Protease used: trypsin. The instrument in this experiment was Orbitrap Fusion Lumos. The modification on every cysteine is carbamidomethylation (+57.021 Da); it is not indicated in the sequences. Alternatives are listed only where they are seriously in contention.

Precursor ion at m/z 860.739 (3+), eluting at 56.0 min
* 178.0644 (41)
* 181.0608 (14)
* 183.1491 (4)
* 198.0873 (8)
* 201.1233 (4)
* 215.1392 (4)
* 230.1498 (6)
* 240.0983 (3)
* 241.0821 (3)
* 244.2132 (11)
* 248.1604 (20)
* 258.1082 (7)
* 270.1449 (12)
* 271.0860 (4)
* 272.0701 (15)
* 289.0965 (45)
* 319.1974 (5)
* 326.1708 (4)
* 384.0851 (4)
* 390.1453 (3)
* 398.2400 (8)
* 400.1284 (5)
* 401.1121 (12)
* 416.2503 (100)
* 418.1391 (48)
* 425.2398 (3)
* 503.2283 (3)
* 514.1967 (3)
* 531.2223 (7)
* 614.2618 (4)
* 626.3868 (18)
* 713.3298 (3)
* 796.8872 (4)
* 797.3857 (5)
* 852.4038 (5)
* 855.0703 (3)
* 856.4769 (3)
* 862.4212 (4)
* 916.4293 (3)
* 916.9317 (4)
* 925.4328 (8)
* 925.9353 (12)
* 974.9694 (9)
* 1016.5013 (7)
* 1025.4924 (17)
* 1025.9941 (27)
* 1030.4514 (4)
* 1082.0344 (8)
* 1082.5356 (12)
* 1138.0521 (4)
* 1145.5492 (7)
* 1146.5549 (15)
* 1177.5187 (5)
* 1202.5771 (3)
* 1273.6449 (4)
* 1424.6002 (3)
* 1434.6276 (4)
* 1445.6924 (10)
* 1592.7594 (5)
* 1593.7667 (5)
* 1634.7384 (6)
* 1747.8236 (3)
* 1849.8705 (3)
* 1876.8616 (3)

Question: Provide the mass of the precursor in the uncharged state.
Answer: Result 2579.195 Da; calc: (m/z − 1.00728) × 3.

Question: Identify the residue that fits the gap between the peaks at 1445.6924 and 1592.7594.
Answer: The observed gap, 147.0670, agrees with the residue mass of phenylalanine (F), 147.0684.

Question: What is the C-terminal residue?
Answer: Lysine (K).

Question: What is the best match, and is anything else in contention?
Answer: CQEITVEQFGDKECTEPIPATK 99%

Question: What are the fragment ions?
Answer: TV internal (201.12) | IT internal (215.14) | y(2)-H2O (230.15) | QE-H2O internal (240.10) | y(2) (248.16) | QE internal (258.11) | PAT internal (270.14) | b(2)-H2O (271.09) | b(2)-NH3 (272.07) | b(2) (289.10) | y(3) (319.20) | a(3) (390.15) | y(4)-H2O (398.24) | b(3)-H2O (400.13) | b(3)-NH3 (401.11) | y(4) (416.25) | b(3) (418.14) | a(4) (503.23) | b(4)-NH3 (514.20) | b(4) (531.22) | b(5)-H2O (614.26) | y(6) (626.39) | b(6)-H2O (713.33) | y(14)++ (796.89) | y(14)++ M+1 (797.39) | y(15)-NH3++ (852.40) | y(8) (856.48) | y(16)-H2O++ (916.43) | y(16)-H2O++ M+1 (916.93) | y(16)++ (925.43) | y(16)++ M+1 (925.94) | y(17)++ (974.97) | y(9) (1016.50) | y(18)++ (1025.49) | y(18)++ M+1 (1025.99) | y(19)++ (1082.03) | y(19)++ M+1 (1082.54) | y(20)-NH3++ (1138.05) | y(10) (1145.55) | y(20)++ (1146.55) | y(11) (1273.64) | y(13) (1445.69) | y(14) (1592.76) | y(14) M+1 (1593.77) | y(16) (1849.87)

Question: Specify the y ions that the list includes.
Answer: y2, y3, y4, y6, y8, y9, y10, y11, y13, y14, y16, y17, y18, y19 and y20.

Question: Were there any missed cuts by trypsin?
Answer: 1, namely after K12.